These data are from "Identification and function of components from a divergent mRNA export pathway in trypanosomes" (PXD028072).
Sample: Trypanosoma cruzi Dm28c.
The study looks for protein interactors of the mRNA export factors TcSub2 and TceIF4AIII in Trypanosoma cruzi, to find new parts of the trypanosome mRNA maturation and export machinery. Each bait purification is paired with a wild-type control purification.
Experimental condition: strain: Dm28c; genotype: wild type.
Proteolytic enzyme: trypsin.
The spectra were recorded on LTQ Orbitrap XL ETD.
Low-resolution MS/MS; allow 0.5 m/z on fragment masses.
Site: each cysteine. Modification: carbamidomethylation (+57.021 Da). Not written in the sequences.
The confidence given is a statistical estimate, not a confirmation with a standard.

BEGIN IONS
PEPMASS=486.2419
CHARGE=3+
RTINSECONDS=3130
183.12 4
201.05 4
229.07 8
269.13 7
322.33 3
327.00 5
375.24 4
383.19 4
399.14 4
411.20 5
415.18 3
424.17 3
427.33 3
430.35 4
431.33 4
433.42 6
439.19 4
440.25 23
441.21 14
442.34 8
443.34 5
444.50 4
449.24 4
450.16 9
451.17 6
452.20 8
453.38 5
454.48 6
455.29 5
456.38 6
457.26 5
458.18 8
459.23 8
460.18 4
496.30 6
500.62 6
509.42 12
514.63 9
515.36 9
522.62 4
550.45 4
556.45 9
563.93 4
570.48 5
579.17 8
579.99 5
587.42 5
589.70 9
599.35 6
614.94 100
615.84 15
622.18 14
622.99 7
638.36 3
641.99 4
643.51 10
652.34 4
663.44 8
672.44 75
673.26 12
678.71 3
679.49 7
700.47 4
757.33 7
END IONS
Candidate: IDAEYYLHFGTK
Certainty: confident
Modified residues: none | Molecular formula: C69H97N15O20 | Theoretical neutral mass: 1455.7034 Da | Matched intensity: 35% | Bonds covered: 4 of 11 | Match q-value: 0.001 | Protein match: Retrotransposon hot spot (RHS) protein (TCDM_11153, V5AKS1) | Precursor neutral mass: 1455.704 Da | Residues whose order the peaks leave open: A3-E4, Y5-H8, F9-K12
What each peak is:
* 614.94 = y10^2
* 672.44 = y11^2
* 514.63 = y8^2
* 229.07 = b2
* 452.20 = y4
* 201.05 = a2